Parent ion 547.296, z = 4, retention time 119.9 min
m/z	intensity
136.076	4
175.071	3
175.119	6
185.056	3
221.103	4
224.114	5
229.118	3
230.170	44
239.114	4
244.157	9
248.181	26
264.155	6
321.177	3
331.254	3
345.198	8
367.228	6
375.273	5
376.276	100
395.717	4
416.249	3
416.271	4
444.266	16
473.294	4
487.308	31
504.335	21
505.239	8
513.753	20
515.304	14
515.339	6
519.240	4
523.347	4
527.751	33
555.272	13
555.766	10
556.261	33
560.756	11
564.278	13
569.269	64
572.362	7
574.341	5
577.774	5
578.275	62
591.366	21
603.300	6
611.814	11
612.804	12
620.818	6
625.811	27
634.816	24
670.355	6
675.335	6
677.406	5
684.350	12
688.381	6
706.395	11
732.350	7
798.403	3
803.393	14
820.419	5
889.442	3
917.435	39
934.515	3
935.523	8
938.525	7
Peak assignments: 376.276 is y1 +K[TMT6plex], 504.335 is y2 +Q, 591.366 is y3 +S, 706.395 is y4 +D, 345.198 is b1 +[TMT6plex]-D, 444.266 is b2 +V, 515.304 is b3 +A, 675.335 is b4 +C[Carbamidomethyl], 732.350 is b5 +G, 803.393 is b6 +A, 917.435 is b7 +N, 527.751 is b8 2+ +H, 578.275 is b9 2+ +T, 634.816 is b10 2+ +L, 684.350 is b11 2+ +V, 798.403 is b13 2+ +LD, 244.157 is y2-NH3 2+, 574.341 is y3-NH3, 688.381 is y4-H2O, 519.240 is b8-NH3 2+, 569.269 is b9-H2O 2+, 625.811 is b10-H2O 2+, 416.271 is a2, 487.308 is a3, 889.442 is a7, 221.103 is int HT-H2O, 229.118 is int LD, 239.114 is int HT, 230.170 is intact tag
Peptide candidates:
1. [TMT6plex]-DVAC[Carbamidomethyl]GANHTLVLDSQK[TMT6plex] [0.99]
PTMs: a TMT 6/10/11-plex tag on the N-terminus, carbamidomethylation on C4 and a TMT 6/10/11-plex tag on K16; Molecular formula: C87[13C]8H158N24[15N]2O30S; Theoretical neutral mass: 2185.1567 Da; Matched intensity: 68%; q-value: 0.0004; From protein: Protein RCC2 (RCC2, Q9P258)

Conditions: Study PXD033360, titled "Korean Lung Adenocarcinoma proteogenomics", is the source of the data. Source species: Homo sapiens. The sample: material: lung tissue; clinical group: never-smoker lung adenocarcinoma without EGFR or ALK alteration; extract: tryptic peptides, high-pH reversed-phase fraction, global proteome; fraction: 11. For digestion, trypsin was used. Instrument and fragmentation method: Q Exactive, HCD.